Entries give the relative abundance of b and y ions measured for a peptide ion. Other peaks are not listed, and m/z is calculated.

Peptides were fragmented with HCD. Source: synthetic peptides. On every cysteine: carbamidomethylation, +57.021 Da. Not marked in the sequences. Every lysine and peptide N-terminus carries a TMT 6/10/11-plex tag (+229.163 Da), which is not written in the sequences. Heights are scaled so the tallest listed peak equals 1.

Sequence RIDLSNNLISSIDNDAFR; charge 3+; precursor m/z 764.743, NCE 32
- m/z 175.119 I 0.060 y1
- m/z 307.695 I 0.190 b3²⁺
- m/z 322.187 I 0.020 y2
- m/z 364.237 I 0.020 b4²⁺
- m/z 386.271 I 0.010 b1
- m/z 393.224 I 0.170 y3
- m/z 407.753 I 0.020 b5²⁺
- m/z 464.774 I 0.080 b6²⁺
- m/z 521.796 I 0.850 b7²⁺
- m/z 578.338 I 1.000 b8²⁺
- m/z 614.382 I 0.040 b3
- m/z 622.294 I 0.170 y5
- m/z 634.880 I 0.480 b9²⁺
- m/z 678.396 I 0.150 b10²⁺
- m/z 721.912 I 0.060 b11²⁺
- m/z 737.321 I 0.200 y6
- m/z 778.454 I 0.020 b12²⁺
- m/z 814.498 I 0.010 b5
- m/z 835.967 I 0.090 b13²⁺
- m/z 850.405 I 0.090 y7
- m/z 928.541 I 0.030 b6
- m/z 937.437 I 0.190 y8
- m/z 950.502 I 0.070 b15²⁺
- m/z 986.021 I 0.020 b16²⁺
- m/z 1024.469 I 0.710 y9
- m/z 1042.584 I 0.110 b7
- m/z 1059.555 I 0.010 b17²⁺
- m/z 1137.553 I 0.260 y10
- m/z 1155.668 I 0.100 b8
- m/z 1250.638 I 0.030 y11
- m/z 1268.752 I 0.020 b9
- m/z 1678.839 I 0.010 y15

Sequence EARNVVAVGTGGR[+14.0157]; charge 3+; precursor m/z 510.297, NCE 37
- m/z 189.135 I 0.400 y1
- m/z 293.679 I 0.480 b3²⁺
- m/z 303.178 I 0.120 y3
- m/z 350.701 I 0.370 b4²⁺
- m/z 359.213 I 0.230 b1
- m/z 400.235 I 0.280 b5²⁺
- m/z 404.225 I 0.150 y4
- m/z 430.250 I 0.100 b2
- m/z 449.769 I 0.340 b6²⁺
- m/z 461.247 I 1.000 y5
- m/z 485.288 I 0.490 b7²⁺
- m/z 534.822 I 0.180 b8²⁺
- m/z 550.320 I 0.020 y11²⁺
- m/z 560.315 I 0.560 y6
- m/z 563.333 I 0.210 b9²⁺
- m/z 585.839 I 0.480 y12²⁺
- m/z 586.351 I 0.580 b3
- m/z 613.856 I 0.080 b10²⁺
- m/z 631.352 I 0.990 y7
- m/z 642.367 I 0.180 b11²⁺
- m/z 670.878 I 0.200 b12²⁺
- m/z 730.421 I 0.400 y8
- m/z 799.462 I 0.040 b5
- m/z 829.489 I 0.140 y9
- m/z 943.532 I 0.120 y10
- m/z 969.568 I 0.060 b7

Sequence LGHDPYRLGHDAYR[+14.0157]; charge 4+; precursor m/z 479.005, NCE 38
- m/z 189.135 I 0.200 y1
- m/z 269.171 I 0.370 b3²⁺
- m/z 326.684 I 0.270 b4²⁺
- m/z 338.164 I 0.050 y5²⁺
- m/z 343.254 I 0.180 b1
- m/z 352.198 I 0.040 y2
- m/z 375.211 I 0.030 b5²⁺
- m/z 400.276 I 1.000 b2
- m/z 421.219 I 0.150 y10³⁺
- m/z 423.235 I 0.380 y3
- m/z 497.595 I 0.030 b11³⁺
- m/z 501.267 I 0.030 y8²⁺
- m/z 534.793 I 0.020 b7²⁺
- m/z 537.335 I 0.080 b3
- m/z 538.262 I 0.220 y4
- m/z 582.799 I 0.150 y9²⁺
- m/z 619.846 I 0.050 b9²⁺
- m/z 631.325 I 0.830 y10²⁺
- m/z 652.362 I 0.220 b4
- m/z 675.321 I 0.040 y5
- m/z 688.839 I 0.050 y11²⁺
- m/z 732.342 I 0.100 y6
- m/z 845.426 I 0.110 y7

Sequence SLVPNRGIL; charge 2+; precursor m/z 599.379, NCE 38
- m/z 132.102 I 0.040 y1
- m/z 245.186 I 0.040 y2
- m/z 317.202 I 0.250 b1
- m/z 430.286 I 0.420 b2
- m/z 441.282 I 0.040 y8²⁺
- m/z 448.779 I 0.350 b6²⁺
- m/z 458.309 I 0.040 y4
- m/z 477.290 I 0.130 b7²⁺
- m/z 529.355 I 1.000 b3
- m/z 533.832 I 0.130 b8²⁺
- m/z 572.352 I 0.020 y5
- m/z 669.404 I 0.340 y6
- m/z 740.450 I 0.070 b5
- m/z 768.473 I 0.120 y7
- m/z 881.557 I 0.120 y8